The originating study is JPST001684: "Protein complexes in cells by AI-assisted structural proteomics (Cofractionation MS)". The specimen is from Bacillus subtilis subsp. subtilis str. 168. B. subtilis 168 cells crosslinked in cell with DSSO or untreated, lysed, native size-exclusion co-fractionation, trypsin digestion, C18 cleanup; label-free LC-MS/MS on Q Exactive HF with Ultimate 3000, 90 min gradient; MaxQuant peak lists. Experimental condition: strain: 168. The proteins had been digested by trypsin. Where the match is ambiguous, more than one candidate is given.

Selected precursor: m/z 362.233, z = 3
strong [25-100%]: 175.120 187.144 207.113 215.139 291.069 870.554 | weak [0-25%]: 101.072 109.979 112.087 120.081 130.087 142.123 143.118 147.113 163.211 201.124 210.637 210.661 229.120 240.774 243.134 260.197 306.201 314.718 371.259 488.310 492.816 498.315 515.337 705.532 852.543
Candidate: TIELIALRR
Posterior probability: 99%
PTMs: none | Matched intensity: 51% | Cleavages seen: 5 of 8 | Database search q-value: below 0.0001 | Residues whose order the peaks leave open: T1-I2, A6-R8
Assigned peaks: y1 at 175.120; y4 at 515.337; y5++ at 314.718; y6++ at 371.259; y7 at 870.554; b2 at 215.139; y4-NH3 at 498.315; y5-NH3++ at 306.201; y7-H2O at 852.543; a2 at 187.144; int IE at 243.134; immonium R-NH3 at 112.087